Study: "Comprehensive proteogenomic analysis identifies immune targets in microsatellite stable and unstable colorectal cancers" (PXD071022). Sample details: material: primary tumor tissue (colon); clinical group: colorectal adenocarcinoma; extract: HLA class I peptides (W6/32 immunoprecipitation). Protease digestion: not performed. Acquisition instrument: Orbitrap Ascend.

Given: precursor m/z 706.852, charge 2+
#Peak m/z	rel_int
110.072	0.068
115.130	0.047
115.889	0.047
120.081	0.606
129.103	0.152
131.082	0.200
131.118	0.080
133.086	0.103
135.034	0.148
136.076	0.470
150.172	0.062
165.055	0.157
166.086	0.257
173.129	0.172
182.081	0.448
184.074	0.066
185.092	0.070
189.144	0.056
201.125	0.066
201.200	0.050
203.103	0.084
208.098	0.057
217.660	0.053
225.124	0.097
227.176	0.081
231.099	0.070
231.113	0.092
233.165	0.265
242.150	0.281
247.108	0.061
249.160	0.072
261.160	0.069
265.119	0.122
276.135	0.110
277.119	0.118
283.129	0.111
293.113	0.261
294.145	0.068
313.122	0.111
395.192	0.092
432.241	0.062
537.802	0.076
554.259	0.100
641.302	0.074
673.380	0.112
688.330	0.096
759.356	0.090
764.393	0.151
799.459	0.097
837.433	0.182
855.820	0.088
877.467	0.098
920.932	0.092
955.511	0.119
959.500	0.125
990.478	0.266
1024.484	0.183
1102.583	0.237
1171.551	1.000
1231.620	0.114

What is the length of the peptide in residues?
11 residues long.

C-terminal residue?
Y, tyrosine.

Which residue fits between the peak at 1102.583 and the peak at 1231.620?
The observed gap, 129.037, agrees with the residue mass of glutamate (E), 129.043.

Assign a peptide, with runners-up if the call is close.
LQFQRPQGFEY
Estimated confidence: 99%
Other contenders: nothing close

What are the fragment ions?
* 1171.551 = y9
* 120.081 = Imm-F
* 136.076 = Imm-Y
* 182.081 = y1
* 242.150 = b2
* 293.113 = y2-H2O
* 1102.583 = b9
* 1024.484 = y8
* 955.511 = b8
* 277.119 = FE internal
* 1231.620 = b10
* 673.380 = b5
* 276.135 = QF internal
* 225.124 = b2-NH3
* 641.302 = y10-H2O++

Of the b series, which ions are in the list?
b2, b5, b8, b9 and b10.